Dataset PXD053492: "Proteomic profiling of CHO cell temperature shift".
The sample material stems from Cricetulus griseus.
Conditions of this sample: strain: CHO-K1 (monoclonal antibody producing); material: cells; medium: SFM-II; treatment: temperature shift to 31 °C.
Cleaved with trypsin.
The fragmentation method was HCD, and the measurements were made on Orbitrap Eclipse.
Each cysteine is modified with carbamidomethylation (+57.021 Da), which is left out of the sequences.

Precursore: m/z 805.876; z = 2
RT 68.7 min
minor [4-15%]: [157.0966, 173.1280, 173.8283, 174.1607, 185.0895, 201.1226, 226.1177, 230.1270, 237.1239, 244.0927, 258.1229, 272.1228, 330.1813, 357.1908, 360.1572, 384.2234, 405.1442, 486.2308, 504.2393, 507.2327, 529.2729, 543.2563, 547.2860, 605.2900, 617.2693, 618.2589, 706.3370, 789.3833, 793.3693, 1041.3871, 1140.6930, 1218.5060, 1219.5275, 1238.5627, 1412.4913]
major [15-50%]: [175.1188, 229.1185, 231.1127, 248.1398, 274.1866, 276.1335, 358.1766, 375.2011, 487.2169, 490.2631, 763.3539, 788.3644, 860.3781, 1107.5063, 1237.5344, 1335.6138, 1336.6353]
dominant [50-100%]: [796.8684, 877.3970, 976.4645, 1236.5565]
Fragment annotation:
  175.12 y1
  274.19 y2
  490.26 y4
  605.29 y5
  706.34 y6
  763.35 y7
  877.40 y8
  976.46 y9
  1107.51 y10
  1236.56 y11
  1335.61 y12
  276.13 b2
  375.20 b3
  504.24 b4
  860.38 y8-NH3
  1219.53 y11-NH3
  258.12 b2-H2O
  357.19 b3-H2O
  358.18 b3-NH3
  486.23 b4-H2O
  487.22 b4-NH3
  617.27 b5-H2O
  618.26 b5-NH3
  248.14 a2
  796.87 precursor-H2O++
  201.12 internal-VE-CO
  229.12 internal-VE
  360.16 internal-VEM
Top candidate: QFVEMVNGTDSEVR (prob. 0.99)
PTMs: none; Chemical formula: C67H107N19O25S; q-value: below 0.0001; Precursor neutral mass: 1609.737 Da